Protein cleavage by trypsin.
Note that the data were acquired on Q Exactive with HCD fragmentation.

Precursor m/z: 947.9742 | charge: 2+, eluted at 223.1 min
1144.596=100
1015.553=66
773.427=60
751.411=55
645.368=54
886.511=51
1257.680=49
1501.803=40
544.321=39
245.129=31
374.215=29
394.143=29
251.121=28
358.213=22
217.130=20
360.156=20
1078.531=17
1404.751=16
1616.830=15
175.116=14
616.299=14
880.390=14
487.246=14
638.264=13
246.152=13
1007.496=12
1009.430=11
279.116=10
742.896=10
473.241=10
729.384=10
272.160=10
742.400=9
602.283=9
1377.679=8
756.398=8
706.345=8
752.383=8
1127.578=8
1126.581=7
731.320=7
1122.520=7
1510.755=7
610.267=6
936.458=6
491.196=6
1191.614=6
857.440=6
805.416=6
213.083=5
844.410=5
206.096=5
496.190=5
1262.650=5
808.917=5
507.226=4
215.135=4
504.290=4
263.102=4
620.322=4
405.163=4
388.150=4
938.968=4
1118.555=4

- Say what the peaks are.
  374.215 (y3 +QAR), 544.321 (y5 +GI), 645.368 (y6 +T), 773.427 (y7 +Q), 886.511 (y8 +L), 1015.553 (y9 +E), 1144.596 (y10 +E), 1257.680 (y11 +L), 1404.751 (y12 +F), 1501.803 (y13 +P), 751.411 (y13 2+), 1616.830 (y14 +D), 808.917 (y14 2+), 279.116 (b2 +MF), 394.143 (b3 +D), 491.196 (b4 +P), 638.264 (b5 +F), 880.390 (b7 +LE), 1009.430 (b8 +E), 1122.520 (b9 +L), 756.398 (y7-NH3), 1126.581 (y10-H2O), 1127.578 (y10-NH3), 742.400 (y13-H2O 2+), 742.896 (y13-NH3 2+), 251.121 (a2), 610.267 (a5), 938.968 (parent-H2O 2+), 245.129 (internal PF), 263.102 (internal FD), 272.160 (internal TGI), 358.213 (internal PFL), 360.156 (internal FDP), 473.241 (internal DPFL), 507.226 (internal FDPF), 616.299 (internal PFLEE), 729.384 (internal PFLEEL)

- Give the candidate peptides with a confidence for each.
  MFDPFLEELQTGIQAR, confident, 99%

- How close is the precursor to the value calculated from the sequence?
  m/z calculated: 947.9720. Resulting error: +2.3 ppm.